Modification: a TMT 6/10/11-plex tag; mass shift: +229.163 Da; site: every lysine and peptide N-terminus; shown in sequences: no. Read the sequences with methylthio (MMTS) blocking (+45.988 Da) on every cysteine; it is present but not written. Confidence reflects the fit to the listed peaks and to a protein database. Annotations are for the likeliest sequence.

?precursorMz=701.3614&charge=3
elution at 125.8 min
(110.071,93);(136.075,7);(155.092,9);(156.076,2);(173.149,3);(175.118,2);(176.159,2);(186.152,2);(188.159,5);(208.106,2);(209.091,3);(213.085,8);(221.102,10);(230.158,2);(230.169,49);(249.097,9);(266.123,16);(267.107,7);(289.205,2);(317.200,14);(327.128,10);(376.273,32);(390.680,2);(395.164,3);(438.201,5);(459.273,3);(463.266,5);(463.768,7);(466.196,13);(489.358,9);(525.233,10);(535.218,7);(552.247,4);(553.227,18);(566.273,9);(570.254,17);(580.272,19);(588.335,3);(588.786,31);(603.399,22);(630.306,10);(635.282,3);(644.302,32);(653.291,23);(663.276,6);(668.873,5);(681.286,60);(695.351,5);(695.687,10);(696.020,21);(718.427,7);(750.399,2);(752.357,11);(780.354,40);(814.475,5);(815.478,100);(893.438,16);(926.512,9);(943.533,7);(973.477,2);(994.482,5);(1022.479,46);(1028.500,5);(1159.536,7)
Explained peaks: {"y1 +K": 376.273, "y2 +I": 489.358, "y3 +N": 603.399, "y4 +D": 718.427, "y5 +P": 815.478, "y6 +Q": 943.533, "b1 +S": 317.200, "b2 +C": 466.196, "b3 +S": 553.227, "b4 +Q": 681.286, "b5 +V": 780.354, "b6 +L": 893.438, "b7 +E": 1022.479, "b8 +H": 1159.536, "b8^2": 580.272, "b9^2 +Q": 644.302, "y6-NH3": 926.512, "y6-H2O^2": 463.266, "b3-H2O": 535.218, "b4-H2O": 663.276, "a1": 289.205, "a2": 438.201, "a3": 525.233, "a4": 653.291, "a5": 752.357, "a7": 994.482, "p-H2O^3": 695.351, "p-NH3^3": 695.687, "internal PD": 213.085, "internal EH-H2O": 249.097, "internal HQ": 266.123, "internal EH": 267.107, "internal PDN": 327.128, "internal EHQ": 395.164, "Imm-H": 110.071, "tag ion": 230.169, "p-NH3^3 iso1": 696.020}
Hits:
- SCSQVLEHQPDNIK | 99%
PTMs: only the fixed ones | Calculated mass: 2101.0702 Da | Intensity explained: 83% | Bond coverage: 13 of 13 | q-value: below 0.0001 | Residues the ladder does not order: none

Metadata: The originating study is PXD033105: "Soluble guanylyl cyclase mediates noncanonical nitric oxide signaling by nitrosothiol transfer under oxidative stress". The study's record names Mus musculus and Rattus norvegicus. Proteins digested with trypsin, TMT 10-plex labelled, pooled, high-pH RP fractionated; biotinylated (formerly S-nitrosated) peptides enriched by avidin affinity; nano-LC C18 on Orbitrap, data-dependent CID MS/MS. Digestion was done with trypsin. Measured on Q Exactive HF.